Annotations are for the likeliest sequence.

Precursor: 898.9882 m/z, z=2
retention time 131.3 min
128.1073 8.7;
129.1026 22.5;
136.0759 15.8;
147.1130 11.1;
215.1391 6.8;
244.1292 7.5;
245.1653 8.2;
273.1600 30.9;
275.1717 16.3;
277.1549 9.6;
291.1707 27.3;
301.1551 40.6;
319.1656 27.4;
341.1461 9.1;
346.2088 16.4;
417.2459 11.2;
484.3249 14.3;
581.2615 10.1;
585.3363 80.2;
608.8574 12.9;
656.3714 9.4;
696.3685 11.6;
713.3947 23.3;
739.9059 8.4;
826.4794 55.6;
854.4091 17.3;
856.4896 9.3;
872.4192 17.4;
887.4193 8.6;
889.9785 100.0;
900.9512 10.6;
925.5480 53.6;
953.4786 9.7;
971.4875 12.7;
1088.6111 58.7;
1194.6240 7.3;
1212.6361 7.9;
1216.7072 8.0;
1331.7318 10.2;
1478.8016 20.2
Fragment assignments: y1 147.1130, y3 275.1717, y4 346.2088, y5 417.2459, y7 585.3363, y8 713.3947, y9 826.4794, y10 925.5480, y11 1088.6111, y12 1216.7072, y12++ 608.8574, y13 1331.7318, y14 1478.8016, y14++ 739.9059, b2 319.1656, b4 581.2615, b6 872.4192, b7 971.4875, b9 1212.6361, y1-H2O 129.1026, y8-NH3 696.3685, b2-H2O 301.1551, b6-H2O 854.4091, b7-H2O 953.4786, b9-H2O 1194.6240, a1 128.1073, a2 291.1707, precursor-H2O++ 889.9785, internal DK 244.1292, imm. Y 136.0759
Possible peptides:
1. (ac)-LYFDKYVLQPAAAGAK	leaning

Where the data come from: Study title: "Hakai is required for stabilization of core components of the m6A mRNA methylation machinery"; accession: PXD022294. Material from Drosophila melanogaster was analysed. The sample: strain: S2R+; material: cells; silac mix: Hakai knockdown (heavy) vs lacZ control knockdown (light), forward. Cleavage enzyme: trypsin. Which instrument and fragmentation? Q Exactive Plus and HCD.